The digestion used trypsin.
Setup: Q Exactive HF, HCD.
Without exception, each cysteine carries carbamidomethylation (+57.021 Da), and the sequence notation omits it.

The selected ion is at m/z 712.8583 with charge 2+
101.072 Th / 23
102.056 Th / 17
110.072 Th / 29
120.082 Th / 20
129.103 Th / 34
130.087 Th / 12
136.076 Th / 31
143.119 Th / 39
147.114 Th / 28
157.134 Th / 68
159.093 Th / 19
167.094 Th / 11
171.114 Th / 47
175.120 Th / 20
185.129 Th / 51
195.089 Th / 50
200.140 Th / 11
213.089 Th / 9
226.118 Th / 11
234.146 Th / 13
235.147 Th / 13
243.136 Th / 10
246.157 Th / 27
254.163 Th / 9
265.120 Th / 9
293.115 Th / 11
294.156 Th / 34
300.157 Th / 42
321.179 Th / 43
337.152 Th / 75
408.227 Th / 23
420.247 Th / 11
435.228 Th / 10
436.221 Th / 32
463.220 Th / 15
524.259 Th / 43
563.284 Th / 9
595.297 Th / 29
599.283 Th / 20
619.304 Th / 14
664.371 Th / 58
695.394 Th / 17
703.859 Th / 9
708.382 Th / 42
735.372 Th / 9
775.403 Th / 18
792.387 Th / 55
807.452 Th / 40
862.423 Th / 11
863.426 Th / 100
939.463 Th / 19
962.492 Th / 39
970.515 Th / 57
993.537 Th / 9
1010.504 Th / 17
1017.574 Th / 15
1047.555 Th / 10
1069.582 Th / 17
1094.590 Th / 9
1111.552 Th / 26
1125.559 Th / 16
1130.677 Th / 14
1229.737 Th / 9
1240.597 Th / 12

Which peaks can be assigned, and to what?
147.114 = y1, 234.146 = y2, 321.179 = y3, 420.247 = y4, 664.371 = y6, 939.463 = y8, 1010.504 = y9, 1111.552 = y10, 1240.597 = y11, 185.129 = b2, 129.103 = y1-H2O, 130.087 = y1-NH3, 775.403 = y7-NH3, 1047.555 = y10-CH4SO, 157.134 = a2, 703.859 = prec-H2O^2+, 101.072 = Imm-Q, 102.056 = Imm-E, 120.082 = Imm-F

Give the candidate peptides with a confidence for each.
{"ALETAM(+15.99)QPFVSSK": "90%"}

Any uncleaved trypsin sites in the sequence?
There are none.

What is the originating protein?
Enoyl-[acyl-carrier-protein] reductase, mitochondrial (MECR, A0A3Q2L0Z7), residues 280 to 292.

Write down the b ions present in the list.
b2.

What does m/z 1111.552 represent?
That's y10 at m/z 1111.552, in other words the last 10 residues (TAMQPFVSSK), charge 1+.